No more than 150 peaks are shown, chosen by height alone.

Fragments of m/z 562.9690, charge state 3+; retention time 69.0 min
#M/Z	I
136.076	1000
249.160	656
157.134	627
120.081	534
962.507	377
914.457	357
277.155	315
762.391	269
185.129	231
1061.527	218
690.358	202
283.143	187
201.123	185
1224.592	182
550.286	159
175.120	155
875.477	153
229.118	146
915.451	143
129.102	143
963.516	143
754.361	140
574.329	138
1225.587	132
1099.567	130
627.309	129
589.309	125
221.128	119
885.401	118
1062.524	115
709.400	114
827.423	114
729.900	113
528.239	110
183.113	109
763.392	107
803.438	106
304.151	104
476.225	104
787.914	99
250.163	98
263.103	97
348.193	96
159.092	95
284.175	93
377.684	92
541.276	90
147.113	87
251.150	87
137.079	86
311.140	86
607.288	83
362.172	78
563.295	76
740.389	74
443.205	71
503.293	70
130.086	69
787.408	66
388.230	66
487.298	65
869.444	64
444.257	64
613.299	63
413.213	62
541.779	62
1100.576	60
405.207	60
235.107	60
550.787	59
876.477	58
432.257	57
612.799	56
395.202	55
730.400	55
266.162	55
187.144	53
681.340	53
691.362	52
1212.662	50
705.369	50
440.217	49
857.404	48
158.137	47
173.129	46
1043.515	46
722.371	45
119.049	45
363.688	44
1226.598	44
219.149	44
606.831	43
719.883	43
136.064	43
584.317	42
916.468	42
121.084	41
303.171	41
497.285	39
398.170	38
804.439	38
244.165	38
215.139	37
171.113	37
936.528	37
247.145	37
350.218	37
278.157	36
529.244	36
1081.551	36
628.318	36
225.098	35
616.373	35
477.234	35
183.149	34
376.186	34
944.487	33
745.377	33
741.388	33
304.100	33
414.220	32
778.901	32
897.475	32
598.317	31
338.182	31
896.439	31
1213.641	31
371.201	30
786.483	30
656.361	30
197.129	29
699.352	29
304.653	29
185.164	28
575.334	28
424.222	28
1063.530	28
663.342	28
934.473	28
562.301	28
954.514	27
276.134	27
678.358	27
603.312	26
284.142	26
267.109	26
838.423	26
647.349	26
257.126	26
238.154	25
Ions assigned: 175.120 (y1 +R), 388.230 (y3 +NV), 487.298 (y4 +V), 574.329 (y5 +S), 705.369 (y6 +M), 762.391 (y7 +G), 875.477 (y8 +I), 962.507 (y9 +S), 1099.567 (y10 +H), 550.286 (y10^2), 1212.662 (y11 +L), 606.831 (y11^2), 656.361 (y12^2 +V), 729.900 (y13^2 +F), 787.408 (y14^2 +D), 229.118 (b2 +ID), 376.186 (b3 +F), 371.201 (y3-17), 1081.551 (y10-18), 541.276 (y10-18^2), 598.317 (y11-17^2), 778.901 (y14-17^2), 201.123 (a2), 348.193 (a3), 338.182 (int LHS), 350.218 (int VLH), 362.172 (int DFV), 395.202 (int HSIG), 497.285 (int FVLH), 120.081 (immonium F), 121.084 (immonium F+i), 541.779 (y10-18^2+i), 550.787 (y10^2+i), 575.334 (y5+i), 730.400 (y13^2+i), 763.392 (y7+i), 787.914 (y14^2+i), 876.477 (y8+i), 963.516 (y9+i), 1100.576 (y10+i)
Possible peptides:
#1 IDFVLHSIGMSVNVR: 70%
#2 LDFVLHSIGMSVNVR: 25%
Leucine and isoleucine cannot be told apart here.
Observed mass: 1685.885 Da

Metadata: The sample is from Maribacter sp. MAR_2009_72. Cells pelleted, bead-beating lysis, short SDS-PAGE run, in-gel trypsin digestion, C18 desalting; EASY-nLC 1200 with self-packed C18 column, 85 min gradient, Q Exactive HF data-dependent top 15 acquisition, label-free quantification. The enzyme used for digestion was trypsin. Tandem mass spectra were obtained on Q Exactive HF by means of HCD fragmentation.